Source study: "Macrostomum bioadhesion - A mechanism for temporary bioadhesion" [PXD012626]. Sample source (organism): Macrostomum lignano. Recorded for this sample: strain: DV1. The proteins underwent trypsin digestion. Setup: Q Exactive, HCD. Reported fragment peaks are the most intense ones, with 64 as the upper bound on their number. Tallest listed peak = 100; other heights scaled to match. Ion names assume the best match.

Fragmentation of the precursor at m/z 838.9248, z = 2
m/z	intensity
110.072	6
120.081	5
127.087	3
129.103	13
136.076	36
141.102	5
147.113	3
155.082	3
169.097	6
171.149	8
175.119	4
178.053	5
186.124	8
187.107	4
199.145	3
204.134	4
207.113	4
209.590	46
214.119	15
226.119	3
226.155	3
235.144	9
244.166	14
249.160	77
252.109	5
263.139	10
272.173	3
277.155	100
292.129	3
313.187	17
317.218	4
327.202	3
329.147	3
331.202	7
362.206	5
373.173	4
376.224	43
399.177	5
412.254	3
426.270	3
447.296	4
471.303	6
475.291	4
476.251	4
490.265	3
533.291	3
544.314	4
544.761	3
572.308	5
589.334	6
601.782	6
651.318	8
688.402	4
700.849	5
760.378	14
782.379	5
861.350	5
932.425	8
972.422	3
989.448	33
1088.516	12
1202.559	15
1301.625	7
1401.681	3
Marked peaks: {"147.113": "y1 +K", "244.166": "y2 +P", "471.303": "y4 +RA", "760.378": "y6 +C[Carbamidomethyl]E", "932.425": "y8 +GD", "989.448": "y9 +G", "1088.516": "y10 +V", "544.761": "y10(2+)", "1202.559": "y11 +N", "601.782": "y11(2+)", "1301.625": "y12 +V", "651.318": "y12(2+)", "700.849": "y13(2+) +V", "782.379": "y14(2+) +Y", "277.155": "b2 +IY", "376.224": "b3 +V", "475.291": "b4 +V", "589.334": "b5 +N", "688.402": "b6 +V", "129.103": "y1-H2O", "226.155": "y2-H2O", "972.422": "y9-NH3", "572.308": "b5-NH3", "249.160": "a2", "447.296": "a4", "141.102": "int(AP-CO)", "169.097": "int(AP)", "171.149": "int(VV-CO)", "186.124": "int(VN-CO)", "199.145": "int(VV)", "214.119": "int(VN)", "235.144": "int(YV-CO)", "263.139": "int(YV)", "313.187": "int(VVN)", "329.147": "int(VGGD)", "362.206": "int(YVV)", "412.254": "int(VVNV)", "476.251": "int(YVVN)", "136.076": "Imm-Y"}
Match: IYVVNVGGDC[Carbamidomethyl]ERAPK
Posterior probability: 99%
PTMs: carbamidomethylation on C10 | Molecular formula: C72H117N21O23S | Calculated mass: 1675.8352 Da | Mass error: -0.1 ppm | Cleavages seen: 11 of 14 | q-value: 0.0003 | Precursor neutral mass: 1675.835 Da